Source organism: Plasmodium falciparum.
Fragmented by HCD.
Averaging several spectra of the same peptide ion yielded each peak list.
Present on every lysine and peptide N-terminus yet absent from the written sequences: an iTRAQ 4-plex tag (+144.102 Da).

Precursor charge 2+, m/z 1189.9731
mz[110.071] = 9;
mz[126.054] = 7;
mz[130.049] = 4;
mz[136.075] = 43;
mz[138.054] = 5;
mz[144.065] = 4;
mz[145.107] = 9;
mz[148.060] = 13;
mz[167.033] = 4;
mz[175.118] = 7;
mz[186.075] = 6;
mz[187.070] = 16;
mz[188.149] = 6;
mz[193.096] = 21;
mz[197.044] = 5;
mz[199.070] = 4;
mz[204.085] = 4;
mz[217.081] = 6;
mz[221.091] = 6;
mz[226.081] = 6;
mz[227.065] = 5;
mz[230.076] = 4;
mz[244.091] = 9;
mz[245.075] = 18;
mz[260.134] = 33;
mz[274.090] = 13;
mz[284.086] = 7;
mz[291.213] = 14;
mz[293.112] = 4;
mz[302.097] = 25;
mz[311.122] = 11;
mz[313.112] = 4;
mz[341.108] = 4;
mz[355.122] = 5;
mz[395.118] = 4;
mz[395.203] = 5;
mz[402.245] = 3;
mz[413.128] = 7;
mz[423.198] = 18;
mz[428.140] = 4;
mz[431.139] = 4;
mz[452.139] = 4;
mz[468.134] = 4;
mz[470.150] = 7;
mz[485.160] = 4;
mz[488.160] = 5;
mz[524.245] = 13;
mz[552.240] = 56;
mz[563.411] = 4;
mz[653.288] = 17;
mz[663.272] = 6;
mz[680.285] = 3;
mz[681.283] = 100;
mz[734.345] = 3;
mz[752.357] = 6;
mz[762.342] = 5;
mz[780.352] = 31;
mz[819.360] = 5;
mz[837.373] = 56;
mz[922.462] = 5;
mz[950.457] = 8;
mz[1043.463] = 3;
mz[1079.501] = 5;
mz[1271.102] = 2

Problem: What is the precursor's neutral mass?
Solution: A neutral mass of 2377.932 Da follows from (m/z − 1.00728) × 2.

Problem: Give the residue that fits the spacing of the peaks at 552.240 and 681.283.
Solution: Observed difference: 129.043. Matching residue: glutamate (E). Residue mass: 129.043.

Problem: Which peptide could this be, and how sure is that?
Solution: {"DYEEVGIESNDGEGEDEGYE": 0.99}

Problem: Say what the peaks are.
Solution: 130.049: y1-H2O; 136.075: imm(Y); 145.107: intact tag; 148.060: y1; 187.070: internal GE; 193.096: internal GY-CO; 199.070: internal ES-H2O; 217.081: internal ES; 221.091: internal GY; 226.081: internal GEG-H2O; 227.065: internal ED-H2O; 230.076: internal ND; 244.091: internal GEG; 245.075: internal ED; 260.134: b1; 284.086: internal DGE-H2O; 293.112: y2-H2O; 302.097: internal DGE; 311.122: y2; 395.203: a2; 423.198: b2; 431.139: internal EGED; 524.245: a3; 552.240: b3; 653.288: a4; 663.272: b4-H2O; 681.283: b4; 752.357: a5; 762.342: b5-H2O; 780.352: b5; 819.360: b6-H2O; 837.373: b6; 922.462: a7; 950.457: b7; 1079.501: b8